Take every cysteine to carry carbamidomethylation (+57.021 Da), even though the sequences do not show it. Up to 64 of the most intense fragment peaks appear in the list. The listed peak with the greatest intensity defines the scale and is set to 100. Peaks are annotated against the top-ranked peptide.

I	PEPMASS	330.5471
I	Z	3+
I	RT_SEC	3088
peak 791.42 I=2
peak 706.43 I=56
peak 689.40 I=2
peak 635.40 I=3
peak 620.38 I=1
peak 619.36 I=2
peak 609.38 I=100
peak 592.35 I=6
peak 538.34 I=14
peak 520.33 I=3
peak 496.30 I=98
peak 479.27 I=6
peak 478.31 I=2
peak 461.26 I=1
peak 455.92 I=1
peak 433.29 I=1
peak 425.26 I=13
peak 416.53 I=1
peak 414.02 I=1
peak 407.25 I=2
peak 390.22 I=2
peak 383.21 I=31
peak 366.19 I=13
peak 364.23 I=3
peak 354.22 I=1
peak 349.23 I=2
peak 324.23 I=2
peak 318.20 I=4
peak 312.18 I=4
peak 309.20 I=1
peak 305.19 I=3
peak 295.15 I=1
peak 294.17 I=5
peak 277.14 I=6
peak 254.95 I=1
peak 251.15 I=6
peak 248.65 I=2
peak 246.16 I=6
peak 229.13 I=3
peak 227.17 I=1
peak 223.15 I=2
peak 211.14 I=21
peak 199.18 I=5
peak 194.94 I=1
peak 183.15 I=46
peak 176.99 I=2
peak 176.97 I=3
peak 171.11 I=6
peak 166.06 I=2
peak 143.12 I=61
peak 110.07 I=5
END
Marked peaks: 246.16 y2+ +RA; 383.21 y3+ +H; 496.30 y4+ +L; 248.65 y4++; 609.38 y5+ +L; 305.19 y5++; 706.43 y6+ +P; 171.11 b2+ +GL; 229.13 y2-NH3+; 366.19 y3-NH3+; 479.27 y4-NH3+; 592.35 y5-NH3+; 689.40 y6-NH3+; 143.12 a2+; 183.15 internal LP-CO; 199.18 internal LL-CO; 211.14 internal LP; 223.15 internal LH-CO; 227.17 internal LL; 251.15 internal LH; 294.17 internal HR; 324.23 internal LLP; 364.23 internal LLH; 407.25 internal LHR; 520.33 internal LLHR; 110.07 immonium H
Best hit: GLLPLLHRA 99%
PTMs: none
Precursor error: +1.3 ppm
Bonds covered: 6 of 8
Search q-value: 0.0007
Observed mass: 988.619 Da
Residues whose order the peaks leave open: G1-L2, R8-A9

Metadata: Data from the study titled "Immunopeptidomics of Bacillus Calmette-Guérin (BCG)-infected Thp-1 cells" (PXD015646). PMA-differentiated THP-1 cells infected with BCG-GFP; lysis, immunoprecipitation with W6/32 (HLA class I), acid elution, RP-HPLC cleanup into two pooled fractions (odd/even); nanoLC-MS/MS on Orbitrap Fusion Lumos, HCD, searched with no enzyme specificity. Enzyme field: none; sample not digested. The data come from Orbitrap Fusion Lumos.